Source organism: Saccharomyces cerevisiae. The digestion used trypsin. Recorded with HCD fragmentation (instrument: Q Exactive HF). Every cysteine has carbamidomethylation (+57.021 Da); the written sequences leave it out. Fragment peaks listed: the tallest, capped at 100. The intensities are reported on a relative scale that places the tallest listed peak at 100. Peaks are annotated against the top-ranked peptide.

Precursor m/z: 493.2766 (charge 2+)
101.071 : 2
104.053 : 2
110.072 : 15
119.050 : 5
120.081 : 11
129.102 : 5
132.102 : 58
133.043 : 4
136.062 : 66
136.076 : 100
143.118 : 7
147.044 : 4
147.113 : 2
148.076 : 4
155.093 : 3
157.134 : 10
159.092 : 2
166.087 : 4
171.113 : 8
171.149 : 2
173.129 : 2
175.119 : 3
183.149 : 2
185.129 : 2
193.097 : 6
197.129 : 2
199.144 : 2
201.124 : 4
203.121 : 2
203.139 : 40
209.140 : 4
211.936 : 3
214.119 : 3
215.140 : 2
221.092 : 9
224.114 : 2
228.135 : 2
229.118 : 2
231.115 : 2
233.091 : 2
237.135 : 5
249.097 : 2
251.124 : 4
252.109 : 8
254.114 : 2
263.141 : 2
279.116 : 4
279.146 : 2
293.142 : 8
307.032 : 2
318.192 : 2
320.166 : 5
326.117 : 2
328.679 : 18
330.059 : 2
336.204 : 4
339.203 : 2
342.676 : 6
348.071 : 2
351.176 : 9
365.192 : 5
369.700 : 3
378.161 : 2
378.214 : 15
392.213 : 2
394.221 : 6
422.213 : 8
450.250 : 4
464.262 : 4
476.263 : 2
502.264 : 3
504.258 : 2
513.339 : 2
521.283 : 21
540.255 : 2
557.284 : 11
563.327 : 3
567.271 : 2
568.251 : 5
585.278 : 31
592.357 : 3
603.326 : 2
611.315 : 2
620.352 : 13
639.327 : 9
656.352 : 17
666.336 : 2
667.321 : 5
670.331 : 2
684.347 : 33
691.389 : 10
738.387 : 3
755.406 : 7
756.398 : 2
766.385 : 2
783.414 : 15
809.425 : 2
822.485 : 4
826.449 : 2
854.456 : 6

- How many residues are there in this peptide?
  9 residues in total.

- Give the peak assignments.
  y1 +L 132.102; y2 +A 203.139; y8 822.485; b2 +YG 221.092; b5 +LNH 585.278; b5(2+) 293.142; b6 +V 684.347; b6(2+) 342.676; b7 +V 783.414; b7(2+) 392.213; b8 +A 854.456; y2-H2O 185.129; b5-H2O 567.271; b5-NH3 568.251; b6-H2O 666.336; b6-NH3 667.321; b7-NH3 766.385; a2 193.097; a5 557.284; a6 656.352; internal GL-CO 143.118; internal GL 171.113; internal VV-CO 171.149; internal VV 199.144; internal HV-CO 209.140; internal NH-CO 224.114; internal LN 228.135; internal HV 237.135; internal NH 252.109; internal HVV 336.204; internal NHV 351.176; internal LNH 365.192; internal GLNH 422.213; internal LNHV 464.262; immonium H 110.072; immonium Y 136.076

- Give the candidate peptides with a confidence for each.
  YGLNHVVAL
Certainty: 98%
Runners-up: n/a

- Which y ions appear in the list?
  y1, y2 and y8.

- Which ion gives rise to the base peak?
  Identity of m/z 136.076: immonium Y - the immonium ion of tyrosine.

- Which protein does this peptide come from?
  Large ribosomal subunit protein eL8A (RPL8A, P17076), residues 134 to 142.